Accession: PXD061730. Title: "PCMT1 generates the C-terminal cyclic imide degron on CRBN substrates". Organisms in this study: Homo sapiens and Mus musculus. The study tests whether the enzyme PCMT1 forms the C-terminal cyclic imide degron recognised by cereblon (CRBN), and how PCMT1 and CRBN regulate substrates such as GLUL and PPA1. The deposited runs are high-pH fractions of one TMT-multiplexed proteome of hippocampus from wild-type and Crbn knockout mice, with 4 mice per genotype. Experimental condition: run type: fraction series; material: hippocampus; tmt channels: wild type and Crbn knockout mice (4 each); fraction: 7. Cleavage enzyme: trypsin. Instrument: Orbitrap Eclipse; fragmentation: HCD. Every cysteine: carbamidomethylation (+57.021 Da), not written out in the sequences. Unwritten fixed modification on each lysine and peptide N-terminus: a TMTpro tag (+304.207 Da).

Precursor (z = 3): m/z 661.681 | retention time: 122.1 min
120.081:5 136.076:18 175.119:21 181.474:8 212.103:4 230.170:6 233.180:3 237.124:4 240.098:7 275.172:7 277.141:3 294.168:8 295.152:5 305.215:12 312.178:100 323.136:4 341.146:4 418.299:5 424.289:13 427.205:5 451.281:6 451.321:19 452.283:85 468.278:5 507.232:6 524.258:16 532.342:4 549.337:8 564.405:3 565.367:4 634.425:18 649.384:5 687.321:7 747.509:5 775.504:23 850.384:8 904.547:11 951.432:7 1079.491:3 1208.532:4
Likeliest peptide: FPLIEQTYYPN(deam)HR 99%
Modifications: deamidation on N11 | Elemental formula: C87[13C]7H136N20[15N]2O25 | Theoretical neutral mass: 1982.0223 Da | Matched intensity: 79% | Bonds covered: 11 of 12 | Source protein: Synapsin-2 (Syn2, Q64332) | Taxon: Mus musculus | Measured neutral mass: 1982.021 Da | Order not shown by the fragments: none
Explained peaks: F immonium at 120.081; Y immonium at 136.076; y1 at 175.119; y2-H2O at 294.168; y2-NH3 at 295.152; whole tag at 305.215; y2 at 312.178; a1 at 424.289; y3 at 427.205; b1 at 452.283; y4-NH3 at 507.232; y4 at 524.258; b2 at 549.337; a3 at 634.425; y5 at 687.321; a4 at 747.509; b4 at 775.504; y6 at 850.384; b5 at 904.547; y7 at 951.432; y8 at 1079.491; y9 at 1208.532